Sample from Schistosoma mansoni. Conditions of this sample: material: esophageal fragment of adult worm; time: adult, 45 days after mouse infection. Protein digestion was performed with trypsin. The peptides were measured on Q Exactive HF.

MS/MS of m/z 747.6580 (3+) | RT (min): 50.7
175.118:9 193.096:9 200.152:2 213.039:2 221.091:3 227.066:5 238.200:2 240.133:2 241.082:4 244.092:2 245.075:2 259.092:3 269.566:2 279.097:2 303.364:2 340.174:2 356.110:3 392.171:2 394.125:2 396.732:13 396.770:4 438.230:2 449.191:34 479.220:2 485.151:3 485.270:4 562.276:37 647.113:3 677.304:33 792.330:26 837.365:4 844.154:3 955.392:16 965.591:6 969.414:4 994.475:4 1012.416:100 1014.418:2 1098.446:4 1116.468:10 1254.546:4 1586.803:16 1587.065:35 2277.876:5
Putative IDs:
1. EDEEEKLNEIGYDDIGGC[+57.0215]R, 99%
Formula: C91H141N25O39S
Calculated monoisotopic mass: 2239.9539 Da
Precursor error: -0.8 ppm
Share of listed intensity explained: 73%
Backbone bonds with an ion: 11 of 18
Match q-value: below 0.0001
Order not shown by the fragments: E1-D2, E3-N8, G17-C18
Fragment ions: 175.12 [y1]; 193.10 [internal GY-CO]; 221.09 [internal GY]; 227.07 [b2-H2O]; 241.08 [internal EE-H2O]; 244.09 [internal NE]; 245.08 [b2]; 259.09 [internal EE]; 279.10 [internal YD]; 356.11 [b3-H2O]; 392.17 [y3]; 394.13 [internal YDD]; 449.19 [y4]; 485.15 [b4-H2O]; 485.27 [internal EKLN]; 562.28 [y5]; 677.30 [y6]; 792.33 [y7]; 955.39 [y8]; 969.41 [b8-H2O]; 1012.42 [y9]; 1116.47 [b9]; 1254.55 [y11]